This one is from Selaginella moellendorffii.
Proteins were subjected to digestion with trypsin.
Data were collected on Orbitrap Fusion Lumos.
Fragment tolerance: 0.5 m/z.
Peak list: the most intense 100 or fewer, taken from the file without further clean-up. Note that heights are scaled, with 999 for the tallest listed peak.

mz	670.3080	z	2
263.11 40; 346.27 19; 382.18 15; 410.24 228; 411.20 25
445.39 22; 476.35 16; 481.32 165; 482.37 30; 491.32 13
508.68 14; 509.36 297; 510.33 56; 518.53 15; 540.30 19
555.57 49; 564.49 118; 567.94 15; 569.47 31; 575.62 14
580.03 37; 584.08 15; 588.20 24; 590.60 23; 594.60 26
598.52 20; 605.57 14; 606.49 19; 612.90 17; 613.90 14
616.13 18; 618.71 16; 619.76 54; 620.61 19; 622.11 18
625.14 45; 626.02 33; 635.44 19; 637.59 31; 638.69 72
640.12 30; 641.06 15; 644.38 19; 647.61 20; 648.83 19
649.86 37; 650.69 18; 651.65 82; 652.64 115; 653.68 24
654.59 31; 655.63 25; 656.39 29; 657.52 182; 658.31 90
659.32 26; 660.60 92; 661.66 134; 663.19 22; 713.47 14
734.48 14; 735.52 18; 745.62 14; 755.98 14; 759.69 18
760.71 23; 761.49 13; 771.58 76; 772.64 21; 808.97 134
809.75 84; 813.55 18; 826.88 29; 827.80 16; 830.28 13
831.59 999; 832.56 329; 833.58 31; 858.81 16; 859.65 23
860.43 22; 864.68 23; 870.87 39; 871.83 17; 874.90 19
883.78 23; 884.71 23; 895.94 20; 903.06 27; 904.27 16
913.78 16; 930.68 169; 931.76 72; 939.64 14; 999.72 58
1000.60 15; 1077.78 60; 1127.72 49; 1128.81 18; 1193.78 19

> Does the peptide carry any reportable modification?
Yes, the peptide carries oxidation on M1.

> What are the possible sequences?
M[+15.9949]DFVPEESEIK (firm)

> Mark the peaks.
263.11 is b2 | 410.24 is b3 | 411.20 is b3 M+1 | 481.32 is a4 | 509.36 is b4 | 510.33 is b4 M+1 | 661.66 is precursor-H2O 2+ | 831.59 is y7 | 832.56 is y7 M+1 | 930.68 is y8 | 931.76 is y8 M+1 | 1077.78 is y9

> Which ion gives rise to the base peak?
The ion y7 gives the peak at m/z 831.59; it corresponds to the last 7 residues (PEESEIK), charge 1+.

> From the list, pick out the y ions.
y7, y8 and y9.

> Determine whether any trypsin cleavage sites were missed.
No.

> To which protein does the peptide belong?
40S ribosomal protein S17 (SELMODRAFT_228129, D8RLW3), residues 82 to 92.